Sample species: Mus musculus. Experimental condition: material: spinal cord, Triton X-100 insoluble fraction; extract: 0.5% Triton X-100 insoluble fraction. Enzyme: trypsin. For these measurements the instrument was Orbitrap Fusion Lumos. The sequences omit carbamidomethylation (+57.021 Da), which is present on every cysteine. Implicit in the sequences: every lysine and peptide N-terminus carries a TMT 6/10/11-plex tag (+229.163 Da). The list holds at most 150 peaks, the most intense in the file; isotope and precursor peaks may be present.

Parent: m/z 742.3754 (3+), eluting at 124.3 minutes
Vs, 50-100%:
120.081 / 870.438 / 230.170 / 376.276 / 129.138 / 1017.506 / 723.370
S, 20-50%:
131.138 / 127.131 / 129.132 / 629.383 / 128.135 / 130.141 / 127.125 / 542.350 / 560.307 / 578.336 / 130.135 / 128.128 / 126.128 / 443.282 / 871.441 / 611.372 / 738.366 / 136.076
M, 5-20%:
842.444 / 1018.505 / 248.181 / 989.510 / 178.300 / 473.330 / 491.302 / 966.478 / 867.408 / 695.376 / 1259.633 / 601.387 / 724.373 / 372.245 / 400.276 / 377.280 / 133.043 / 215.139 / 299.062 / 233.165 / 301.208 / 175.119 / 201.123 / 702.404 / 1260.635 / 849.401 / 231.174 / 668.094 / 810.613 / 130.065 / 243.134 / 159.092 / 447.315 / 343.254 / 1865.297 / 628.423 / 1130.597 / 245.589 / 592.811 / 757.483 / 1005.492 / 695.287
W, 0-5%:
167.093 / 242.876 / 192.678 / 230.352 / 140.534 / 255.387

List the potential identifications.
* GICYFFIEVECSDK 99%

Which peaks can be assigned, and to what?
376.276 [y1], 491.302 [y2], 578.336 [y3], 738.366 [y4], 867.408 [y5], 966.478 [y6], 400.276 [b2], 560.307 [b3], 723.370 [b4], 870.438 [b5], 1017.506 [b6], 1130.597 [b7], 1259.633 [b8], 849.401 [y5-H2O], 695.376 [a4], 842.444 [a5], 989.510 [a6], 215.139 [internal IE-CO], 243.134 [internal IE], 120.081 [Imm-F], 133.043 [Imm-C(cam)], 136.076 [Imm-Y], 230.170 [whole tag], 126.128 [reporter ion], 127.125 [reporter ion], 127.131 [reporter ion], 128.128 [reporter ion], 128.135 [reporter ion], 129.132 [reporter ion], 129.138 [reporter ion], 130.135 [reporter ion], 130.141 [reporter ion], 131.138 [reporter ion], 231.174 [whole tag 13C], 377.280 [y1 13C], 724.373 [b4 13C], 871.441 [b5 13C], 1018.505 [b6 13C], 1260.635 [b8 13C]

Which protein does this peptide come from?
Cytosolic non-specific dipeptidase (Cndp2, Q9D1A2), residues 212 to 225.

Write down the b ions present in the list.
b2, b3, b4, b5, b6, b7 and b8.